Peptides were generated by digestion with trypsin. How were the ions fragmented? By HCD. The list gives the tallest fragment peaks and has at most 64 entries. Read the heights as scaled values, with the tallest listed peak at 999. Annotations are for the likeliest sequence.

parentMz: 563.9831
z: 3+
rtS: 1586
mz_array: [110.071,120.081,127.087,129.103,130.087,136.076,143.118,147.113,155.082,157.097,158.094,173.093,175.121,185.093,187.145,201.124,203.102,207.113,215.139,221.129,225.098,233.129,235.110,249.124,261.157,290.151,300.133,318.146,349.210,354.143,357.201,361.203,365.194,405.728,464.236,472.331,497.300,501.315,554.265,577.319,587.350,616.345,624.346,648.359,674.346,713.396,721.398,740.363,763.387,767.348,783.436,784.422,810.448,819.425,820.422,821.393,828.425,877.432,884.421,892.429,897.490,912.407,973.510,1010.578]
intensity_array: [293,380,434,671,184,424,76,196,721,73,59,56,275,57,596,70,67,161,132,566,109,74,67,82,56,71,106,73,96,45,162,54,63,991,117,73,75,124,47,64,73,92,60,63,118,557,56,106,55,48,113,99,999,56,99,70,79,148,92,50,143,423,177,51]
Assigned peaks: 110.071 [immonium H], 158.094 [y1-NH3], 175.121 [y1], 185.093 [b2-H2O], 203.102 [b2], 497.300 [y4], 784.422 [y7], 897.490 [y8], 1010.578 [y9]
Proposed peptide: TTLLNHILTADHGKR
Est. probability: 0.90
Other possibilities: -
Theoretical neutral mass: 1688.9322 Da
Mass error: -2.8 ppm
Intensity explained: 9%
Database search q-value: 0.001
Order not shown by the fragments: L3-H6, T9-D11, H12-K14
Likely interfering peptide: TFNDALDTTK (2+), giving 147.113 [y1], 249.124 [b2], 349.210 [y3], 464.236 [y4], 648.359 [y6], 763.387 [y7], 877.432 [y8]